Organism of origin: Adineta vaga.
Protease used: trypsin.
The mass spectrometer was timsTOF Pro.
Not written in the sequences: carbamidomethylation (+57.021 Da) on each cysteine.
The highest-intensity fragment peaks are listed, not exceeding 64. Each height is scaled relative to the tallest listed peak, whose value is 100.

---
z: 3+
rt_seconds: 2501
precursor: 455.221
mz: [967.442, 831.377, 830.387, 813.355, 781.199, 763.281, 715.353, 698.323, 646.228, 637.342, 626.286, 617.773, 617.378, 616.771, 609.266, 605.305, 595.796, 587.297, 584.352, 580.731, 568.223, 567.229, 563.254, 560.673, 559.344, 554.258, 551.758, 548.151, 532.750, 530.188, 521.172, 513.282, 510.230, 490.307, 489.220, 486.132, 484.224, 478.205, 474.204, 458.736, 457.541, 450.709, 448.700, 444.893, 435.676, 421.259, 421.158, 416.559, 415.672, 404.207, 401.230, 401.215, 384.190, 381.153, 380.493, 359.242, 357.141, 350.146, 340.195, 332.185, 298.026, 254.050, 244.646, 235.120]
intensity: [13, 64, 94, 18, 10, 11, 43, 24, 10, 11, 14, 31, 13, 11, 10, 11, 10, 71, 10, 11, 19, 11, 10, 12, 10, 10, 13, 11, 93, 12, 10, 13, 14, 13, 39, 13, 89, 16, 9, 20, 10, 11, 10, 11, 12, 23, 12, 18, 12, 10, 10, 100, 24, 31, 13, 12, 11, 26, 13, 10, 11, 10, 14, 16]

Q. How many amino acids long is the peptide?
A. Peptide length = 10 residues.

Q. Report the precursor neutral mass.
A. 1362.641 Da; that is (m/z − 1.00728) times 3.

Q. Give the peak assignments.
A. 401.215: y3, 587.297: y4, 715.353: y5, 830.387: y6, 967.442: y7, 484.224: y7++, 532.750: y8++, 384.190: y3-NH3, 698.323: y5-NH3, 813.355: y6-NH3, 235.120: internal PH, 350.146: internal PHD, 381.153: internal HDQ, 478.205: internal PHDQ, 567.229: internal HDQW

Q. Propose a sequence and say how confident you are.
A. LWPHDQWPER
Probability correct: 99%
Lower-ranked matches: n/a

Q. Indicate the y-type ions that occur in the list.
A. y3, y4, y5, y6, y7 and y8.

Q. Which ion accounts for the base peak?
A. The peak at m/z 401.215 is assigned to y3, which represents the last 3 residues (PER), charge 1+.